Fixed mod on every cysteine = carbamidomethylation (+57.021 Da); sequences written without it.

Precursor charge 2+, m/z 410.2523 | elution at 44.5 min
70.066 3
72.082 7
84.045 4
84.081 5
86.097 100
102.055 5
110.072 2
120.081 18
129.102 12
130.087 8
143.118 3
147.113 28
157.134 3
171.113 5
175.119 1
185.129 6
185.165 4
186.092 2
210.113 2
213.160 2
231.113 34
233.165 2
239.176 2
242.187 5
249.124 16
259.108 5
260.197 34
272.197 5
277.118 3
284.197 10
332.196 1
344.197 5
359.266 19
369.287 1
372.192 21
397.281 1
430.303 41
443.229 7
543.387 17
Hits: {"EFLAVLK": "high, 99%"}
Modified residues: none; Elemental formula: C40H66N8O10; Mass error: -0.2 ppm; Protein match: Probable extra-cytoplasmic solute receptor (H16_A0592, Q0KE31); Observed mass: 818.490 Da; Order taken from the database: E1-F2
Fragment assignments: 86.10 is L/I immonium | 430.30 is y4 | 260.20 is y2 | 147.11 is y1 | 372.19 is b3-18 | 359.27 is y3 | 120.08 is F immonium | 543.39 is y5 | 249.12 is a2 | 129.10 is y1-18 | 284.20 is int(LAV) | 130.09 is y1-17 | 72.08 is V immonium | 443.23 is b4-18 | 185.13 is int(LA) | 171.11 is int(AV) | 102.06 is a1 | 272.20 is y5^2 | 84.08 is K-17 immonium | 259.11 is b2-18 | 242.19 is y2-18 | 84.05 is E-18 immonium | 185.17 is int(VL-28) | 277.12 is b2 | 157.13 is int(LA-28) | 143.12 is int(AV-28) | 213.16 is int(VL) | 397.28 is int(LAVL) | 332.20 is int(FLA)

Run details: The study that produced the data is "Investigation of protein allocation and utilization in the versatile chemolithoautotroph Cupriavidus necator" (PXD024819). The biological material was derived from Cupriavidus necator H16. The sample: strain: H16 (DSM 428); genome: GCA_000009285.2; material: whole cells; setting: chemostat steady state; medium: minimal medium, ammonium limitation (fructose carbon source); dilution rate: 0.25 per hour. Proteins were cut into peptides with trypsin. Data were collected with HCD fragmentation on Q Exactive HF.